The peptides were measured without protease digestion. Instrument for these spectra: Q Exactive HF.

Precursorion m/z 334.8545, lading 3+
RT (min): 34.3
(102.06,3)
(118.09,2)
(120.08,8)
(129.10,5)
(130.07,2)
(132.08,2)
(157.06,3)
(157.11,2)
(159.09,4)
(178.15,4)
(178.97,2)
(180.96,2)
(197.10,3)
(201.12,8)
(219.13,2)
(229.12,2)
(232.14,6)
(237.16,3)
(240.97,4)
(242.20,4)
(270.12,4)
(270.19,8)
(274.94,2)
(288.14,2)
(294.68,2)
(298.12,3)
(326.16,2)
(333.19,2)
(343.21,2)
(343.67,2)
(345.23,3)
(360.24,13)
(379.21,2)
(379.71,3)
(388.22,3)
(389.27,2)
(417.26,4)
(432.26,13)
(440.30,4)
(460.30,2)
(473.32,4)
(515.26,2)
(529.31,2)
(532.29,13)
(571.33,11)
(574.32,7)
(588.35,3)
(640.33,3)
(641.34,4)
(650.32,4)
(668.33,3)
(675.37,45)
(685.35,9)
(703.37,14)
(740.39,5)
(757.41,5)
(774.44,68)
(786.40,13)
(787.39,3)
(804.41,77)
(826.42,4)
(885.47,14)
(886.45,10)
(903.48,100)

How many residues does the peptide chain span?
It has 8 residues.

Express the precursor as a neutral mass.
A neutral mass of 1001.542 Da follows from (m/z − 1.00728) × 3.

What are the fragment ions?
118.09 is y1, 219.13 is y2, 432.26 is y4, 294.68 is y5++, 774.44 is y6, 903.48 is y7, 229.12 is b2, 885.47 is b7, 571.33 is y5-NH3, 757.41 is y6-NH3, 379.21 is y6-NH3++, 886.45 is y7-NH3, 201.12 is a2, 102.06 is immonium E, 159.09 is immonium W

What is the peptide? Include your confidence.
#1 VEWRGRTV (near certain)

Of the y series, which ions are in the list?
y1, y2, y4, y5, y6 and y7.

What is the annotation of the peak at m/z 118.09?
m/z 118.09, ion y1, the last residue (V), charge 1+.